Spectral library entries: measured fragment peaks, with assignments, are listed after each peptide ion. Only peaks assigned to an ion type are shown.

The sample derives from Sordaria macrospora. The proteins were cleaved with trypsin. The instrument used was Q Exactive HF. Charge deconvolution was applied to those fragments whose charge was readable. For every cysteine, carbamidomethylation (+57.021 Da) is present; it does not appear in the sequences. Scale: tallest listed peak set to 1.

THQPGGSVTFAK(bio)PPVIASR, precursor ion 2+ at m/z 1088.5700
(175.119 0.03) (y1+)
(221.104 0.02) (b2-H2O+)
(239.114 0.70) (b2+)
(262.152 0.02) (y2+)
(266.125 0.03) (internal HQ)
(333.188 0.07) (y3+)
(349.163 0.08) (b3-H2O+)
(350.146 0.07) (b3-NH3+)
(367.173 0.82) (b3+)
(446.273 0.06) (y4+)
(573.285 0.02) (internal FAK(bio))
(642.396 0.05) (y6+)
(665.303 0.03) (b7+)
(674.335 0.02) (internal TFAK(bio))
(722.425 0.05) (y7-NH3+)
(739.449 1.00) (y7+)
(746.357 0.03) (b8-H2O+)
(764.373 0.04) (b8+)
(865.420 0.02) (b9+)
(1012.491 0.03) (b10+)
(1083.525 0.05) (b11+)
(1093.621 0.16) (y8+)
(1164.659 0.16) (y9+)
(1311.725 0.15) (y10+)
(1412.773 0.24) (y11+)
(1419.684 0.04) (b12-H2O+)
(1437.694 0.24) (b12+)
(1511.845 0.08) (y12+)
(1598.875 0.05) (y13+)
(1655.901 0.06) (y14+)
(1712.917 0.07) (y15+)
(1791.953 0.02) (y16-H2O+)
(1809.979 0.82) (y16+)
(1920.019 0.39) (y17-H2O+)
(1938.034 0.09) (y17+)
(2075.086 0.05) (y18+)
(2176.137 0.65) (precursor+)
Posterior probability: 90%

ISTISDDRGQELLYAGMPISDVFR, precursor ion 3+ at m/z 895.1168
(201.124 0.03) (b2+)
(211.144 0.03) (internal PI)
(215.139 0.02) (internal TI)
(235.108 0.03) (internal YA)
(249.160 0.03) (internal LY-CO)
(277.156 0.03) (internal LY)
(284.161 0.07) (b3-H2O+)
(292.129 0.07) (internal YAG)
(322.187 0.02) (y2+)
(397.247 0.02) (b4-H2O+)
(413.204 0.03) (internal PISD)
(421.256 0.11) (y3+)
(623.317 0.11) (y5+)
(659.342 0.03) (internal PISDVF)
(736.401 0.04) (y6+)
(833.454 1.00) (y7+)
(964.494 0.13) (y8+)
(1004.480 0.02) (y9-NH3+)
(1021.516 0.55) (y9+)
(1073.516 0.04) (b10+)
(1092.552 0.30) (y10+)
(1184.557 0.10) (b11-H2O+)
(1202.566 0.40) (b11+)
(1255.615 0.29) (y11+)
(1287.656 0.09) (a12+)
(1297.640 0.06) (b12-H2O+)
(1315.652 0.33) (b12+)
(1368.699 0.04) (y12+)
(1400.737 0.02) (a13+)
(1428.735 0.17) (b13+)
(2067.023 0.04) (y18+)
(2570.239 0.04) (y23+)
Posterior probability: 99%